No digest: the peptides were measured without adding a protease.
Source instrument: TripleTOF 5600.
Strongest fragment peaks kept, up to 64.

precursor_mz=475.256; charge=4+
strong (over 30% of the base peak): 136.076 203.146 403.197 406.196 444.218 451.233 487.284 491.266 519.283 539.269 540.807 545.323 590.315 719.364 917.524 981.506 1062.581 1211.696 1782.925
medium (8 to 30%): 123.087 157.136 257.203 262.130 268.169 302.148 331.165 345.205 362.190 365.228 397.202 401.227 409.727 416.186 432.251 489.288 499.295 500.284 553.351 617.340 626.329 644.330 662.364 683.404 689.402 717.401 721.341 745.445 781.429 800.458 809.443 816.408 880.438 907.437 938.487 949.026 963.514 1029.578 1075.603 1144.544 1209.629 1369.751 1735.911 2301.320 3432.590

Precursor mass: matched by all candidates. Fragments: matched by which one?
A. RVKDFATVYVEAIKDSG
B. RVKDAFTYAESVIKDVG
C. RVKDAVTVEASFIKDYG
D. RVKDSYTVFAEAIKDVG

A, i.e. RVKDFATVYVEAIKDSG.

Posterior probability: 0.99
Fragment annotation:
406.196  y4
519.283  y5 +I
590.315  y6 +A
719.364  y7 +E
981.506  y9 +YV
499.295  b4
717.401  b6 +FA
409.727  b7^2 +T
917.524  b8 +V
1735.911  b15
1062.581  b9-H2O
331.165  internal KDS
136.076  Y immonium